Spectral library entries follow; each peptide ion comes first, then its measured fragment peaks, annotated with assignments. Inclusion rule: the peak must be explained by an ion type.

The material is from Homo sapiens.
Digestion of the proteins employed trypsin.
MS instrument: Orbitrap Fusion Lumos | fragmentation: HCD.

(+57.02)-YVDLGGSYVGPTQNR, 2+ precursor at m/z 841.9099
-----
175.12(458) [y1+]
193.10(4890) [a1+]
292.16(7495) [a2+]
320.16(1277) [b2+]
435.18(6562) [b3+]
548.27(815) [b4+]
605.29(591) [b5+]
615.32(1432) [y5+]
655.31(544) [y6-NH3+]
662.31(543) [b6+]
672.34(7090) [y6+]
731.33(823) [b7-H2O+]
749.34(590) [b7+]
771.41(2827) [y7+]
894.40(1326) [b8-H2O+]
934.47(2017) [y8+]
1021.50(1230) [y9+]
1078.52(2603) [y10+]
1135.54(8486) [y11+]
1248.62(3018) [y12+]
1345.65(545) [y13-H2O+]
1363.65(10000) [y13+]
1462.72(580) [y14+]
-----
Confidence: strong, 85%

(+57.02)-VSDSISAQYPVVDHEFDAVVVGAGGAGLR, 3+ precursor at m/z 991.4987
-----
244.13(1906) [b2+]
341.14(885) [b3-H2O+]
359.15(1766) [b3+]
428.18(3628) [b4-H2O+]
446.19(2588) [b4+]
531.28(535) [a5+]
541.26(2742) [b5-H2O+]
559.27(503) [b5+]
628.29(798) [b6-H2O+]
646.30(1088) [b6+]
658.36(2365) [y8+]
699.33(666) [b7-H2O+]
757.43(2642) [y9+]
856.50(1636) [y10+]
955.57(645) [y11+]
983.01(3218) [y20++]
983.51(5435) [y20++ isotope]
1026.60(1606) [y12+]
1064.54(2739) [y21++]
1119.56(673) [y22-H2O++]
1120.06(1146) [y22-NH3++]
1128.56(930) [y22++]
1141.62(629) [y13+]
1164.09(2312) [y23++]
1199.09(549) [y24-NH3++]
1207.60(5952) [y24++]
1208.10(10000) [y24++ isotope]
1264.14(1307) [y25++]
1288.70(1731) [y14+]
1307.67(917) [y26++]
1365.18(1765) [y27++]
1365.67(3281) [y27++ isotope]
1408.68(1903) [y28++]
1417.74(882) [y15+]
1554.79(806) [y16+]
1768.89(817) [y18+]
1965.00(858) [y20+]
-----
Confidence: strong, 85%